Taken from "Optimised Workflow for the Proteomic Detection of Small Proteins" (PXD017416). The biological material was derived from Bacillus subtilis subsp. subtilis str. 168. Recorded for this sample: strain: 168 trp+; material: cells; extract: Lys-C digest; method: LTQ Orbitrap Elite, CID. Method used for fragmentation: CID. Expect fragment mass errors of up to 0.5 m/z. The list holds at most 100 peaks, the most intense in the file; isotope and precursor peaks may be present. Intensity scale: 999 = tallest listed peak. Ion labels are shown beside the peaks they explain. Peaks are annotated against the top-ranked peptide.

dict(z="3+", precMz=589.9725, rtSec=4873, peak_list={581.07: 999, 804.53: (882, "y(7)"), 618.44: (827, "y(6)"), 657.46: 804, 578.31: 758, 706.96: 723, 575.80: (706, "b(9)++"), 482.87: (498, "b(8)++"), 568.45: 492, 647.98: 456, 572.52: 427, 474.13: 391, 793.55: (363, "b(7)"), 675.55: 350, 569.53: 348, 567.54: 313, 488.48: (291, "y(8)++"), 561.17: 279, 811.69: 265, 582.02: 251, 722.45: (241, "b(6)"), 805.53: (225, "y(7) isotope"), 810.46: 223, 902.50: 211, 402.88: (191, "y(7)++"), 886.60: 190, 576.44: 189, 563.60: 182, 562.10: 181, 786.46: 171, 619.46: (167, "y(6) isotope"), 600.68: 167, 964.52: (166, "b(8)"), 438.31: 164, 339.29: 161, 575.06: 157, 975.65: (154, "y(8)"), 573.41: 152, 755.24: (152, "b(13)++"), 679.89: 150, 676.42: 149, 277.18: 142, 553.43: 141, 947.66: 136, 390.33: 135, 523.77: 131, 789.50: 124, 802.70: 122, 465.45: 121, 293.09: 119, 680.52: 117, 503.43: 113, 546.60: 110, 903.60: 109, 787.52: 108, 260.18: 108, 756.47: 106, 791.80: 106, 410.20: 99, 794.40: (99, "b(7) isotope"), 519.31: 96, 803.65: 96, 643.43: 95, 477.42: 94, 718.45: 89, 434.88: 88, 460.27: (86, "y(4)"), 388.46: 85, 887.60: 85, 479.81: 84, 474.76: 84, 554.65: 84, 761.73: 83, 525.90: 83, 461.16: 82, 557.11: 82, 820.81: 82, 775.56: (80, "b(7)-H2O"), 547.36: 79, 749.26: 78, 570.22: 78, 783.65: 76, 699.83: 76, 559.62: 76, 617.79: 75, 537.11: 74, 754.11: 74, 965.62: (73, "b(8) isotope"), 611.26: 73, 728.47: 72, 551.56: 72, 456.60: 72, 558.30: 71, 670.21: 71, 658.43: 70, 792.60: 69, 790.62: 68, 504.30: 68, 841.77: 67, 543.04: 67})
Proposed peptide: EHVENLAK(+43.01)WGTAELK
P(correct): 90%
Calculated mass: 1766.8951 Da
Matched intensity: 27%
Precursor neutral mass: 1766.896 Da